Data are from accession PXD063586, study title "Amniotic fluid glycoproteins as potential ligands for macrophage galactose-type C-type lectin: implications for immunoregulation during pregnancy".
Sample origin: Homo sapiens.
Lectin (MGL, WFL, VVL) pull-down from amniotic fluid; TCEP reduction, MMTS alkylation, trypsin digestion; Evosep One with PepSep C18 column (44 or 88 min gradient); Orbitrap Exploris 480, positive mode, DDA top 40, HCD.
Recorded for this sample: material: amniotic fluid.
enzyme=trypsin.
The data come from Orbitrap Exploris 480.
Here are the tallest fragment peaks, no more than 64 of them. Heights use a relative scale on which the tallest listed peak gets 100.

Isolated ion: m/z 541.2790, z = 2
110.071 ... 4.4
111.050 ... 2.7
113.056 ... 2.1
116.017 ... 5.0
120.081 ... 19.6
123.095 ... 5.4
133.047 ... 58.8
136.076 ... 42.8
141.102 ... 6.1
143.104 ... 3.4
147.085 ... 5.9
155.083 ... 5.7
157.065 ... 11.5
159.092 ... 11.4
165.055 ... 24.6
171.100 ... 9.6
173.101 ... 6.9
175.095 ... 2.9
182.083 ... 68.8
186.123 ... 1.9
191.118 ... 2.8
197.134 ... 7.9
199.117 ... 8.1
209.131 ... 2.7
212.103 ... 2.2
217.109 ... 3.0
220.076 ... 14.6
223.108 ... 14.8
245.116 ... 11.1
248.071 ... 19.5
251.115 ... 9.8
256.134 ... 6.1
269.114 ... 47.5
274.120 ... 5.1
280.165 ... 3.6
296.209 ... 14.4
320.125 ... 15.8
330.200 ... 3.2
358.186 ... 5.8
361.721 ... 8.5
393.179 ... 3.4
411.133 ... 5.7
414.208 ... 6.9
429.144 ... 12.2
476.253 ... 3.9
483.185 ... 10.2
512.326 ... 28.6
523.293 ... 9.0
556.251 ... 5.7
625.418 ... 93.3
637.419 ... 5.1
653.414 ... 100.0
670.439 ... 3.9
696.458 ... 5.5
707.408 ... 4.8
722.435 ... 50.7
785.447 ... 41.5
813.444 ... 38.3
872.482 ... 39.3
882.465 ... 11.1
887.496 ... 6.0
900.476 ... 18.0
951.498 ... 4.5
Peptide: [Delta:H(2)C(2)]-RLPFIC[Carbamidomethyl]SY
Est. probability: 0.75
Annotated peaks:
653.414 b5
625.418 a5
182.083 y1
269.114 y2
136.076 Imm-Y
785.447 a6
872.482 a7
813.444 b6
120.081 Imm-F
900.476 b7
296.209 b2
429.144 y3
882.465 b7-H2O
411.133 y3-H2O